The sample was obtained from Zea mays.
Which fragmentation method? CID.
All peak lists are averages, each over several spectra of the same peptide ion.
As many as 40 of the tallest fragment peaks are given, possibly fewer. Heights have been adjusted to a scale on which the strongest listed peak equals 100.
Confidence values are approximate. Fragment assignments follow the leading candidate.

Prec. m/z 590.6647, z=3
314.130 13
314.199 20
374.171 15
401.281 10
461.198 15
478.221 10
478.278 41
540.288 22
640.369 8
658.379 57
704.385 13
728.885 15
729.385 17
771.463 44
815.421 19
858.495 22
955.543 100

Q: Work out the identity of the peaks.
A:
  401.281 y3
  658.379 y5
  771.463 y6
  858.495 y7
  955.543 y8
  478.278 y8++
  728.885 y12++
  314.199 b3
  540.288 b5
  815.421 b7
  640.369 y5-H2O
  314.130 int SPE
  374.171 int PEF
  461.198 int SPEF
  729.385 y12++ isotope

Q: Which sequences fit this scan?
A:
  LLSPEFQPSIEQLIR - high, 99%

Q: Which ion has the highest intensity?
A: m/z 955.543, ion y8, the last 8 residues (PSIEQLIR), charge 1+.